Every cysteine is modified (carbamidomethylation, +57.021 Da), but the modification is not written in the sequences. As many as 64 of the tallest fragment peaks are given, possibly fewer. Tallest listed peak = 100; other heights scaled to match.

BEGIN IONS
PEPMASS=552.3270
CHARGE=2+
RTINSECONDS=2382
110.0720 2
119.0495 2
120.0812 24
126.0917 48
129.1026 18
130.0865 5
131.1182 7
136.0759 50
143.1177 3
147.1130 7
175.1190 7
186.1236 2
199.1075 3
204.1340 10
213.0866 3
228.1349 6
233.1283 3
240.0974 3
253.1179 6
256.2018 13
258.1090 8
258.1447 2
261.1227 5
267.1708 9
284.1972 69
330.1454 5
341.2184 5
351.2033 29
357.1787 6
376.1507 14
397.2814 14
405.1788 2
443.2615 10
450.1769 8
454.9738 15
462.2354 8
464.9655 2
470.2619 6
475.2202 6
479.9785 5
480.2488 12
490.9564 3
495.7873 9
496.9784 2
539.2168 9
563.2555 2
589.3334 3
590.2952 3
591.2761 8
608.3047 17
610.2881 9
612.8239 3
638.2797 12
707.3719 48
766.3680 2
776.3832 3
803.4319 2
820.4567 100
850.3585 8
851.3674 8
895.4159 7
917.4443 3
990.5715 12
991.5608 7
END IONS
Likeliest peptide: LK[+42.0106]IVQEFGK [0.70]; or [+42.0106]-LKIVQEFGK [0.30]
Species: Homo sapiens; Neutral mass: 1102.639 Da
What each peak is (best match): y1 (147.1130) | y2 (204.1340) | y3 (351.2033) | y4 (480.2488) | y5 (608.3047) | y6 (707.3719) | y7 (820.4567) | y8 (990.5715) | y8^2+ (495.7873) | b2 (284.1972) | b3 (397.2814) | y1-H2O (129.1026) | y1-NH3 (130.0865) | y2-H2O (186.1236) | y4-H2O (462.2354) | y5-H2O (590.2952) | y5-NH3 (591.2761) | y7-NH3 (803.4319) | b2-NH3 (267.1708) | a2 (256.2018) | internal VQ (228.1349) | internal QE-H2O (240.0974) | internal QE (258.1090) | internal IVQ (341.2184) | internal VQE (357.1787) | internal QEF (405.1788) | internal IVQE (470.2619) | Imm-F (120.0812) | Imm-K(ac)-NH3 (126.0917) | Imm-K(ac) (143.1177)

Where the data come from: Source organism: Homo sapiens. The protein sample was treated with trypsin for digestion. Ions fragmented via HCD.